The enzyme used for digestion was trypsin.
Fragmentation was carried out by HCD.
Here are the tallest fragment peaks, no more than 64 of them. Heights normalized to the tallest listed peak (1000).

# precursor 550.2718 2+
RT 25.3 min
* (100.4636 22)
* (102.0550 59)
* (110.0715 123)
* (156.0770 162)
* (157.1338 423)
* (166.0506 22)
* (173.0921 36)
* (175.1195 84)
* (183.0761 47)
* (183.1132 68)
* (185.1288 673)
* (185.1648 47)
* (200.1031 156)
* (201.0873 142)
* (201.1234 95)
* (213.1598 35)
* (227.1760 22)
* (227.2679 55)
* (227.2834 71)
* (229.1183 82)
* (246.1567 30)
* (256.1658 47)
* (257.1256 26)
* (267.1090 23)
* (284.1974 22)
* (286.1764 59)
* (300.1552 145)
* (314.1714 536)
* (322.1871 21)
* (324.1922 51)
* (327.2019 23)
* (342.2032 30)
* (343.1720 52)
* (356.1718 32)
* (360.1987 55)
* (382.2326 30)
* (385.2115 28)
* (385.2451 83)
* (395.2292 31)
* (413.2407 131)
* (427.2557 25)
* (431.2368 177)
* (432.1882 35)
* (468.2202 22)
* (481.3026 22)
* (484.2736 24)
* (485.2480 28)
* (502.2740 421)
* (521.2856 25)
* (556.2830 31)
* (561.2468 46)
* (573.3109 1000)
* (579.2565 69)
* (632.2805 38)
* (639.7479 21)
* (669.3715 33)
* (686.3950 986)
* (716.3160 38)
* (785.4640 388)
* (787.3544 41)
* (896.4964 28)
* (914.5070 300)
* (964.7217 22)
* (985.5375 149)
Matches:
1. AQIAHFFEH (prob. 85%)
Monoisotopic mass: 1098.5247 Da
Precursor mass error: +4.0 ppm
Bond coverage: 6 of 8
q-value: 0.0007
Peptide ends: one end was not made by the enzyme
Peak assignments:
mz,ion
102.0550,imm. E
110.0715,imm. H
156.0770,y1
183.0761,b2-NH3
200.1031,b2
267.1090,y2-H2O
432.1882,y3
521.2856,b5
561.2468,y4-H2O
579.2565,y4
716.3160,y5
787.3544,y6